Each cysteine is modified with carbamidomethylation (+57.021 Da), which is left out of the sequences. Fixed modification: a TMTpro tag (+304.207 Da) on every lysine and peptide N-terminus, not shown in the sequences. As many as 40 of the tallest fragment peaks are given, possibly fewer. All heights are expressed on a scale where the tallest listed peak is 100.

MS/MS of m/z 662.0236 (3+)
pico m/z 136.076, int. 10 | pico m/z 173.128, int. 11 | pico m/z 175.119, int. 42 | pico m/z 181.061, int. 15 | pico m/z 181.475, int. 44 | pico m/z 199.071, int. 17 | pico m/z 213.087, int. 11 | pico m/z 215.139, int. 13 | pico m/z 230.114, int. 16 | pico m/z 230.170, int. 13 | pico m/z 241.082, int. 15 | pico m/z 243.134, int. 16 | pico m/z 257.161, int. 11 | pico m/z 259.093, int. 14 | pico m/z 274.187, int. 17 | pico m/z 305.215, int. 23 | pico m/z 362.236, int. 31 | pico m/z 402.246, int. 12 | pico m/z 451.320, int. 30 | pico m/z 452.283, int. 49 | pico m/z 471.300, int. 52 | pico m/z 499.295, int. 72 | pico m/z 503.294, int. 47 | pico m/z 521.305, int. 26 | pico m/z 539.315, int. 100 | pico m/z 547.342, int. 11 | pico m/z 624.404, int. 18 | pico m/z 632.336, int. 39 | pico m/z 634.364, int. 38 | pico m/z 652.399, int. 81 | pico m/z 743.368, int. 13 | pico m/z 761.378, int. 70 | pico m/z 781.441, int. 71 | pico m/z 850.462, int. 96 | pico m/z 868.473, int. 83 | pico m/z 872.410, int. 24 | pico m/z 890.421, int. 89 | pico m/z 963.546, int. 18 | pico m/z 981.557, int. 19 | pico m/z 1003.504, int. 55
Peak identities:
y1 175.119
y2 274.187
y3 402.246
y4 503.294
y5 632.336
y6 761.378
y7 890.421
y8 1003.504
b1 452.283
b2 539.315
b3 652.399
b4 781.441
b5 868.473
b6 981.557
y2-NH3 257.161
y6-H2O 743.368
y7-H2O 872.410
b2-H2O 521.305
b5-H2O 850.462
b6-H2O 963.546
a3 624.404
IE-CO internal 215.139
TQ internal 230.114
EE-H2O internal 241.082
IE internal 243.134
EE internal 259.093
whole tag 305.215
Top hit: FSIESLLEEETQVR (almost certain, 99%)
Mods: only the fixed ones | Monoisotopic mass: 1983.0485 Da | Explained intensity: 75% | Observed mass: 1983.049 Da | Order taken from the database: none

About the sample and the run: The study covers Homo sapiens and Mus musculus. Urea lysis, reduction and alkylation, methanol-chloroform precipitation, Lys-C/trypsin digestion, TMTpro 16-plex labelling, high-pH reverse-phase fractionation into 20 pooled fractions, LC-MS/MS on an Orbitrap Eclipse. Recorded for this sample: run type: fraction series; material: hippocampus; tmt channels: wild type and Crbn knockout mice (4 each); fraction: 7. Protease used: trypsin. Instrument = Orbitrap Eclipse; fragmentation = HCD.